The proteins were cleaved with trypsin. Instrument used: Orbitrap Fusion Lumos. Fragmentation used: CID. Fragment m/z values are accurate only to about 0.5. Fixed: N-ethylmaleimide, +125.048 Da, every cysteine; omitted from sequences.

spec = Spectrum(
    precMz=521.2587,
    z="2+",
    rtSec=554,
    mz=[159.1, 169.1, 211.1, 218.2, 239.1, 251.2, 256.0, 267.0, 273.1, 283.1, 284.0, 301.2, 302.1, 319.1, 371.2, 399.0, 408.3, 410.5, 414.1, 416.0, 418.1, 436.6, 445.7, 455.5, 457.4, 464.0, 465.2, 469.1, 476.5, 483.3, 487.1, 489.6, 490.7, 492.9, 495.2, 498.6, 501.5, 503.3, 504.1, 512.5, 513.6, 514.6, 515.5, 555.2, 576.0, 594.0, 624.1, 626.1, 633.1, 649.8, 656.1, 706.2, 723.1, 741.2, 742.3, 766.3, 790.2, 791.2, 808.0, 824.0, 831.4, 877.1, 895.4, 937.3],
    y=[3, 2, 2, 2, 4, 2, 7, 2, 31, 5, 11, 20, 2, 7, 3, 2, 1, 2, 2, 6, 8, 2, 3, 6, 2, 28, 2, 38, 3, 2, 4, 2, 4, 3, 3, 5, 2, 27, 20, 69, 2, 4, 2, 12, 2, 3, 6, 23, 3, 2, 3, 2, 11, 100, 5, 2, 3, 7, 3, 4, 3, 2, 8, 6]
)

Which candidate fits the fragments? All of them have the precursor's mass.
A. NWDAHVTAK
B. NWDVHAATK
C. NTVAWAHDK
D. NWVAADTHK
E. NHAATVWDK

The peptide is NWDAHVTAK (A).

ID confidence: firm
Peak identities: {"741.2": "y7", "512.5": "precursor-H2O^2", "469.1": "b4-H2O", "273.1": "a2", "464.0": "y8^2", "626.1": "y6", "301.2": "b2 or y3-H2O", "555.2": "y5", "723.1": "b6", "284.0": "b2-NH3", "895.4": "b8", "418.1": "y4", "319.1": "y3", "416.0": "b3", "624.1": "b5", "283.1": "b2-H2O", "742.3": "y7 iso1", "824.0": "b7", "487.1": "b4", "371.2": "y7^2", "159.1": "W immonium", "399.0": "b3-NH3", "877.1": "b8-H2O"}